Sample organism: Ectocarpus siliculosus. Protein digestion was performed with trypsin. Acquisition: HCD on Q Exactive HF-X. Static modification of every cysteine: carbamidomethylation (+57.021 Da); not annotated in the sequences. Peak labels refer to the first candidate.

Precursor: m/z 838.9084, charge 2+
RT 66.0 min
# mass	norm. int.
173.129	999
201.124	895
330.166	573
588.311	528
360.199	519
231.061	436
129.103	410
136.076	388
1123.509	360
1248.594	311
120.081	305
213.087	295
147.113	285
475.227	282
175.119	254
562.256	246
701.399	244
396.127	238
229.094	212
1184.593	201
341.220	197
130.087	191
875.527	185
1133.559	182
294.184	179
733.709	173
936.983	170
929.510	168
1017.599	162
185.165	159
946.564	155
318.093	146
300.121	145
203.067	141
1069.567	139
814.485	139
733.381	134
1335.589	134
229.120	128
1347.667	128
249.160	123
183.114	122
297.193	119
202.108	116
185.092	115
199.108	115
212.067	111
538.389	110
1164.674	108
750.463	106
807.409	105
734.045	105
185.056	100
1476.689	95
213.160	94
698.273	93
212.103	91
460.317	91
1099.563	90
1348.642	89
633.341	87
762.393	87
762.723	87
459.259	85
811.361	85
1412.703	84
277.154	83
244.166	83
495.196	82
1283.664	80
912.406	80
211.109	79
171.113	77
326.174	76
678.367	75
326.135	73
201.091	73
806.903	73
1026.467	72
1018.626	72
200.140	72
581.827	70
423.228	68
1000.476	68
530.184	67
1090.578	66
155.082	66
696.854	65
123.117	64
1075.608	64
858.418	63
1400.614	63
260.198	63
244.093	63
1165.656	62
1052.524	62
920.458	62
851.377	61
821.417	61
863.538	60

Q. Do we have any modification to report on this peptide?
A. Yes, the following: oxidation on M7.

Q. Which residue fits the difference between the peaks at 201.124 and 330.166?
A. Gap 129.042: glutamate (E), residue mass 129.043.

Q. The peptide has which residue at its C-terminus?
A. It is arginine (R).

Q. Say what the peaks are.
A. 175.119 (y(1) +R); 360.199 (y(3) +GQ); 475.227 (y(4) +D); 588.311 (y(5) +L); 701.399 (y(6) +I); 814.485 (y(7) +L); 929.510 (y(8) +D); 1133.559 (y(10) +GM(ox)); 1248.594 (y(11) +D); 1347.667 (y(12) +V); 1476.689 (y(13) +E); 201.124 (b(2) +TV); 330.166 (b(3) +E); 1069.567 (y(10)-CH4SO); 1283.664 (y(12)-CH4SO); 1412.703 (y(13)-CH4SO); 183.114 (b(2)-H2O); 1184.593 (b(11)-H2O); 173.129 (a(2))

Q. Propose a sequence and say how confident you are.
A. TVEVDGM(ox)DLILDGQR
P(correct): 0.99

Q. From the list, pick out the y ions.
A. y1, y3, y4, y5, y6, y7, y8, y10, y11, y12 and y13.